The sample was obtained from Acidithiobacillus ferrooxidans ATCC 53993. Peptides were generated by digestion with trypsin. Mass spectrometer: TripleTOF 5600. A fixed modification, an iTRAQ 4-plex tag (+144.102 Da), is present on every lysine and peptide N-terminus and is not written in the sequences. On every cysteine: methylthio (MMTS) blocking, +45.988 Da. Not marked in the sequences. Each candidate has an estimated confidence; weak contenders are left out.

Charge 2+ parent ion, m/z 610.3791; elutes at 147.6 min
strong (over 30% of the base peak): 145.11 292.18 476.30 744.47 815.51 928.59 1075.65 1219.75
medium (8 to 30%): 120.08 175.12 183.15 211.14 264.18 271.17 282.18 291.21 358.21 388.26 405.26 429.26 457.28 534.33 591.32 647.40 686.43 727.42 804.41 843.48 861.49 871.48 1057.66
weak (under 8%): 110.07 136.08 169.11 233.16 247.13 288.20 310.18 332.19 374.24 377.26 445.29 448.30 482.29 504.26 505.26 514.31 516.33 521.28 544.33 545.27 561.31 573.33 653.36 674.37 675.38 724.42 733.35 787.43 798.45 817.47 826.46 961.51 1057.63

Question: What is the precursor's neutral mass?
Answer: 1218.744 Da, obtained as 2 × (m/z − 1.00728).

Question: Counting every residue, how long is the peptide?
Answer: Residues: 9.

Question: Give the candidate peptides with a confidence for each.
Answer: FIAPIFVLR (99%)

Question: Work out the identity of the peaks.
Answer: y1 at 175.12; y2 at 288.20; y4 at 534.33; y6 at 744.47; y7 at 815.51; y8 at 928.59; b1 at 292.18; b2 at 405.26; b3 at 476.30; b5 at 686.43; y2-17 at 271.17; y4-18 at 516.33; a1 at 264.18; a2 at 377.26; a3 at 448.30; internal-PIFV at 457.28; imm F at 120.08

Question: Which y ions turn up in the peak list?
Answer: y1, y2, y4, y6, y7 and y8.